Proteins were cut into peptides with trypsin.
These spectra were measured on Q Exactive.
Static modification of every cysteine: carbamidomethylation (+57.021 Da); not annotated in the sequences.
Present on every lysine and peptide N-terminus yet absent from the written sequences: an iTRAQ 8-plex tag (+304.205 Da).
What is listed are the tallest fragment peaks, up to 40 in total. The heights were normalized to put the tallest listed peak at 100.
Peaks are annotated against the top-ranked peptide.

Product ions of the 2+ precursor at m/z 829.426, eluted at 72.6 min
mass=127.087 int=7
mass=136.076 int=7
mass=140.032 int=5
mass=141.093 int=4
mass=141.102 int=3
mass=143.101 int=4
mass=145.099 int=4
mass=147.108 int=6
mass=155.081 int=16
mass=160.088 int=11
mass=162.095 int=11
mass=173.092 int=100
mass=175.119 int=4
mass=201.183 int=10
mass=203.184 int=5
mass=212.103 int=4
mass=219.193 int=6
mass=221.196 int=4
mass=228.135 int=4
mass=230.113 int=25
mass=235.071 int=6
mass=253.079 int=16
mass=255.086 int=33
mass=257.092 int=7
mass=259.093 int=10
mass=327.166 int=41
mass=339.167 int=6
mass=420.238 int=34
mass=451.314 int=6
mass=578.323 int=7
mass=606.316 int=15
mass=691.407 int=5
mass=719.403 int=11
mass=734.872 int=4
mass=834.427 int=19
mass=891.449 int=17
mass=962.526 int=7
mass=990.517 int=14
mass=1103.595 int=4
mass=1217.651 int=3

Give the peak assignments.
{"y2 +PG": 173.092, "y3 +G": 230.113, "y4 +P": 327.166, "b1 +D": 420.238, "b2 +W": 606.316, "b3 +I": 719.403, "b4 +D": 834.427, "b5 +G": 891.449, "b6 +V": 990.517, "b7 +L": 1103.595, "b8 +N": 1217.651, "y2-H2O": 155.081, "y3-H2O": 212.103, "a2": 578.323, "a3": 691.407, "a6": 962.526, "internal LN": 228.135}

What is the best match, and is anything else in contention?
DWIDGVLNNPGPG
Confidence: 99%